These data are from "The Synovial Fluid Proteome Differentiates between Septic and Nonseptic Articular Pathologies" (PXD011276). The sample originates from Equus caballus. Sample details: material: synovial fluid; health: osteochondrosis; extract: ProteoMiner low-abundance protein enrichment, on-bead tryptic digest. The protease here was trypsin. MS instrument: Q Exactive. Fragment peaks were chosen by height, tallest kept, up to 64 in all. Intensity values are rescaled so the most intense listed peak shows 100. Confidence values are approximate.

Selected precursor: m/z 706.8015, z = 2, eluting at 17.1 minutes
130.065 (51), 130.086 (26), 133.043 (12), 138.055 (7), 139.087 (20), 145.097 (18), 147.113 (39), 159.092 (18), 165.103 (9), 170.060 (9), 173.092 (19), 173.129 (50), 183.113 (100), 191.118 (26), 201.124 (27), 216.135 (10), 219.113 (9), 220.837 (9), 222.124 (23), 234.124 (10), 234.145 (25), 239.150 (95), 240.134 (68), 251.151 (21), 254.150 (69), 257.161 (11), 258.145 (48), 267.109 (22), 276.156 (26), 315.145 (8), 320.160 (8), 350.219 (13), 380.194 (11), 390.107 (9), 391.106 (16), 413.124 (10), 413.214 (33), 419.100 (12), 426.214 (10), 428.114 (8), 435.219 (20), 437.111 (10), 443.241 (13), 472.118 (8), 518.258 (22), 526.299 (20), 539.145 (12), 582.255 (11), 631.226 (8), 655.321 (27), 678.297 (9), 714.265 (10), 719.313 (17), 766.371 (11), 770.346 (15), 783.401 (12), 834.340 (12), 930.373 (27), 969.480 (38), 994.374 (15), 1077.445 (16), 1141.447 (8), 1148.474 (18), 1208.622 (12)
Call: VTAFC(cam)DHM(ox)SNSK (0.99)
PTMs: carbamidomethylation on C5 and oxidation on M8 | Explained intensity: 40% | Order taken from the database: V1-T2, S9-N10
Identified fragments: 147.113 -> y1 | 234.145 -> y2 | 435.219 -> y4 | 582.255 -> y5 | 719.313 -> y6 | 834.340 -> y7 | 994.374 -> y8 | 1141.447 -> y9 | 201.124 -> b2 | 130.086 -> y1-NH3 | 216.135 -> y2-H2O | 518.258 -> y5-CH4SO | 770.346 -> y7-CH4SO | 930.373 -> y8-CH4SO | 1077.445 -> y9-CH4SO | 1148.474 -> y10-CH4SO | 183.113 -> b2-H2O | 254.150 -> b3-H2O | 173.129 -> a2 | 320.160 -> int. TAF | 413.124 -> int. C(cam)DH | 133.043 -> Imm-C(cam)